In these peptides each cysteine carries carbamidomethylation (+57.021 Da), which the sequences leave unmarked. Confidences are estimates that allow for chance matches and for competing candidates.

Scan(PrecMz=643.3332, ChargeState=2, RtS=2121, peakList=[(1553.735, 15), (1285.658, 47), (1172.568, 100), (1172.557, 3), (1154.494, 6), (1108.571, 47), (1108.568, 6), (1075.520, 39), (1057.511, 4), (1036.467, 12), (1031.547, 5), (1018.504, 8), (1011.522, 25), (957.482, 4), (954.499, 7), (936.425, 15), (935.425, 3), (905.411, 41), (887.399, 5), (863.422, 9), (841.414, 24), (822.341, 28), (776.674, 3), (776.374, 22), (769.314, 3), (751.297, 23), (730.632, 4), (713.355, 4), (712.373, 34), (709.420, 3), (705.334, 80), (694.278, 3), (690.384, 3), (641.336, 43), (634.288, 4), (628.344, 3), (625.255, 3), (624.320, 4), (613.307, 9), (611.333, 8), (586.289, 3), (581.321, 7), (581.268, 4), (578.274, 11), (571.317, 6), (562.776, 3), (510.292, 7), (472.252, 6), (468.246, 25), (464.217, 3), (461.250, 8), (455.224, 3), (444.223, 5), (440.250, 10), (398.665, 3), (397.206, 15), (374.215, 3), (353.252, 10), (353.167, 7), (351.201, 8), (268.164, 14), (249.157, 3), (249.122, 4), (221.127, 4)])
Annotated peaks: 268.164 is b(3), 353.167 is y(6)++, 374.215 is y(3), 397.206 is int PGLE, 444.223 is y(4)-NH3, 461.250 is y(4), 468.246 is int PGLEA, 510.292 is b(5), 578.274 is y(11)-NH3++, 581.321 is b(6), 611.333 is parent-CH4SO++, 641.336 is y(6)-CH4SO, 705.334 is y(6), 712.373 is y(7)-CH4SO, 776.374 is y(7), 841.414 is y(8)-CH4SO, 887.399 is y(8)-H2O, 905.411 is y(8), 954.499 is y(9)-CH4SO, 1011.522 is y(10)-CH4SO, 1018.504 is y(9), 1057.511 is y(10)-H2O, 1075.520 is y(10), 1108.571 is y(11)-CH4SO, 1172.568 is y(11), 1285.658 is parent
Candidate: IPGLEAPM(ox)SQAR, secure
Modified residues: oxidation on M8
Chemical formula: C54H92N16O18S
Calculated mass: 1284.6496 Da
Precursor mass error: +1.7 ppm
Cleavages seen: 8 of 11
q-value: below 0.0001
Order not shown by the fragments: P7-M8, Q10-R12

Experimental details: Digestion: trypsin. Tandem mass spectra were obtained on timsTOF Pro.